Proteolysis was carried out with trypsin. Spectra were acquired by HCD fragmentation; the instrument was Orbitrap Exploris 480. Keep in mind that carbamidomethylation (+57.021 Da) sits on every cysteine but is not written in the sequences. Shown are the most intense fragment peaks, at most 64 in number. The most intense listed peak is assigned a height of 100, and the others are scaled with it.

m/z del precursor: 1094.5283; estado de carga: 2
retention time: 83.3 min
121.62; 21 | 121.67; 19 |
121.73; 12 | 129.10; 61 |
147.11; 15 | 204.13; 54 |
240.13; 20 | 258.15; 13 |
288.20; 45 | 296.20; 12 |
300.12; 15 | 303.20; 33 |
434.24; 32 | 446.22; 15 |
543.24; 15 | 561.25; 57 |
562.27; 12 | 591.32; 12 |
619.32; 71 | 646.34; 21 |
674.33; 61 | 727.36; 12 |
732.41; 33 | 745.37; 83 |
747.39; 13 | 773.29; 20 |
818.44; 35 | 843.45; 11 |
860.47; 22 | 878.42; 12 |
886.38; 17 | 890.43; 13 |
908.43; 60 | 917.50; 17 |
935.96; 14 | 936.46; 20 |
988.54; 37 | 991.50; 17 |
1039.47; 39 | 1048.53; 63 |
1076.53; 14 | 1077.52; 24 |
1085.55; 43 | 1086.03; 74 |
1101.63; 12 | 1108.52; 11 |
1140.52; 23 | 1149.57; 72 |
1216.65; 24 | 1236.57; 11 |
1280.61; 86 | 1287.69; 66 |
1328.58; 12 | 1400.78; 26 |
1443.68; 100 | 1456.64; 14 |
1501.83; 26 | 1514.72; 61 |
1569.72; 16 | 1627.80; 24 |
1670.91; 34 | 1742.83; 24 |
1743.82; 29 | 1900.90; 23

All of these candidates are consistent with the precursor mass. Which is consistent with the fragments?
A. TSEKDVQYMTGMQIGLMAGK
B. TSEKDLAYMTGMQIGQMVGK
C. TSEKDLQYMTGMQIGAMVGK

Pick B, TSEKDLAYMTGMQIGQMVGK.

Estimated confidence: very strong, 99%
Fragment assignments:
- y1-H2O, 129.10
- y1, 147.11
- y2, 204.13
- internal EK-H2O, 240.13
- internal EK, 258.15
- b3-H2O, 300.12
- y3, 303.20
- y4, 434.24
- b4, 446.22
- b5-H2O, 543.24
- b5, 561.25
- y6, 619.32
- a6, 646.34
- b6, 674.33
- b7-H2O, 727.36
- y7, 732.41
- b7, 745.37
- y8, 860.47
- b8-H2O, 890.43
- b8, 908.43
- y17^2, 935.96
- y17^2+i, 936.46
- y9, 991.50
- b9, 1039.47
- y10, 1048.53
- b10, 1140.52
- y11, 1149.57
- y12, 1280.61
- b12, 1328.58
- y13, 1443.68
- b13, 1456.64
- y14, 1514.72
- b14, 1569.72
- y15, 1627.80
- y16, 1742.83
- y16+i, 1743.82